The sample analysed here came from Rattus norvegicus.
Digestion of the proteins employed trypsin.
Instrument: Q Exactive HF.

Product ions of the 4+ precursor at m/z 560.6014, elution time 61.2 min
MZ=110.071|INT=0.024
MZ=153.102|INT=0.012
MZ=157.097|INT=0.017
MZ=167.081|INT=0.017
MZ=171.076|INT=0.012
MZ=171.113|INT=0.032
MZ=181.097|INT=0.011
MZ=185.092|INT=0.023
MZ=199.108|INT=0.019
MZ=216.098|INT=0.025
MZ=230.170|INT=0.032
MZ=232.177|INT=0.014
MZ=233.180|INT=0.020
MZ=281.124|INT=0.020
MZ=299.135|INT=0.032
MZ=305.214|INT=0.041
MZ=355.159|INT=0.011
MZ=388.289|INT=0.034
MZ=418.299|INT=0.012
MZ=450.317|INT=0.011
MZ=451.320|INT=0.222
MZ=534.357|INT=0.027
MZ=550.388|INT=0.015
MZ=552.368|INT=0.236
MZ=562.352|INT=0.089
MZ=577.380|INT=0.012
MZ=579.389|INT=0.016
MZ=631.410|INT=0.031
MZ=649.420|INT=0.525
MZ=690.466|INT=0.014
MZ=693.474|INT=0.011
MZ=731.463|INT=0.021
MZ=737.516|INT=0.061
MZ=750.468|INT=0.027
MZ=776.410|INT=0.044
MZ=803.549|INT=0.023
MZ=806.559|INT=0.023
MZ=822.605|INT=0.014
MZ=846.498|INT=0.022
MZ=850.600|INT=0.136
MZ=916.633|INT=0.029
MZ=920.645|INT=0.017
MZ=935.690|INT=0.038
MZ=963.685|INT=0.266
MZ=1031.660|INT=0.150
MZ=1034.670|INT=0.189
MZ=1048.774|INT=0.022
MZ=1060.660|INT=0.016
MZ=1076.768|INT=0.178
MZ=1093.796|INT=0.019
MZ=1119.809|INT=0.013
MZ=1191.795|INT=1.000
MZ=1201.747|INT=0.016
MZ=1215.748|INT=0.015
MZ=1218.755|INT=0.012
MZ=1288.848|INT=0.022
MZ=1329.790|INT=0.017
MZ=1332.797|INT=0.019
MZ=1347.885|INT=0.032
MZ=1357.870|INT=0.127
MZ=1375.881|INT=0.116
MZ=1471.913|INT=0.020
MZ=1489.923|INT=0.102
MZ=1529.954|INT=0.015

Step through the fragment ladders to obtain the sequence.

The precursor appears at m/z 560.6014 with charge 4+; its neutral mass is 2238.376 Da.

y series, reading in from the C-terminus, initial value water plus a proton (19.018):
y1 451.320: +432.302 = K(+304.21)
y2 552.368: +101.048 = T
y3 649.420: +97.052 = P
y4 750.468: +101.048 = T
Remaining mass between the last y ion and MH+: 1488.92 = a stretch that the mass alone does not identify

b series, N-terminal end first, starting from the mass of a proton (1.007):
b1 737.516: +736.509 = K(+304.21) with the terminal +304.21
b2 850.600: +113.084 = L/I
b3 963.685: +113.085 = L/I
b4 1076.768: +113.083 = L/I
b5 1191.795: +115.027 = D
b6 1288.848: +97.053 = P
b7 1375.881: +87.033 = S
b8 1489.923: +114.042 = N

The match is the peptide (+304.21)-K(+304.21)LLLDPSNTPTK(+304.21). Its calculated mass is 2238.377 Da. The masses do not tell L from I, so that choice is not read from the ladders.

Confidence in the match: 99%
Identified fragments: {"y1": 451.320, "y2": 552.368, "y3": 649.420, "y4": 750.468, "b1": 737.516, "b2": 850.600, "b3": 963.685, "b4": 1076.768, "b5": 1191.795, "b6": 1288.848, "b7": 1375.881, "b8": 1489.923, "y2-H2O": 534.357, "y3-H2O": 631.410, "y5-H2O": 846.498, "b7-H2O": 1357.870, "b8-H2O": 1471.913, "a2": 822.605, "a3": 935.690, "a4": 1048.774, "a7": 1347.885, "int PS-CO": 157.097, "int PS-H2O": 167.081, "int TP-CO": 171.113, "int TP-H2O": 181.097, "int PS": 185.092, "int TP": 199.108, "int NT": 216.098, "int PSN-H2O": 281.124, "int PSN": 299.135, "tag ion": 305.214}